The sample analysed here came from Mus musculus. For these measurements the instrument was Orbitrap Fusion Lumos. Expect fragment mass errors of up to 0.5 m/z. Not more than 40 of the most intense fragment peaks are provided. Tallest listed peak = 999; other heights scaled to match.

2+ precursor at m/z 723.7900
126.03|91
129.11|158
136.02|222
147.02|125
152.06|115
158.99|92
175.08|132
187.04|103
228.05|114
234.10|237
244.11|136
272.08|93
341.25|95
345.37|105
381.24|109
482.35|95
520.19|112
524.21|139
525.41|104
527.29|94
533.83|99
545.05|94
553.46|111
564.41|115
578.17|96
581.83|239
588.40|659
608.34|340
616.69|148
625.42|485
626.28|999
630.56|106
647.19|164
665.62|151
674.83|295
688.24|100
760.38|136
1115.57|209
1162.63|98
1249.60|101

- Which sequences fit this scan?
  VSGTEDGERS(+79.97)DSK - firm

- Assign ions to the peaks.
  - 625.42: y12-H3PO4²⁺
- 581.83: y11-H3PO4²⁺
- 234.10: y2
- 1115.57: b11-H3PO4
- 129.11: y1-H2O
- 244.11: b3
- 760.38: y7-H3PO4
- 147.02: y1
- 553.46: y10-H3PO4²⁺
- 345.37: b4
- 187.04: b2
- 1249.60: y12-H3PO4
- 1162.63: y11-H3PO4
- 158.99: a2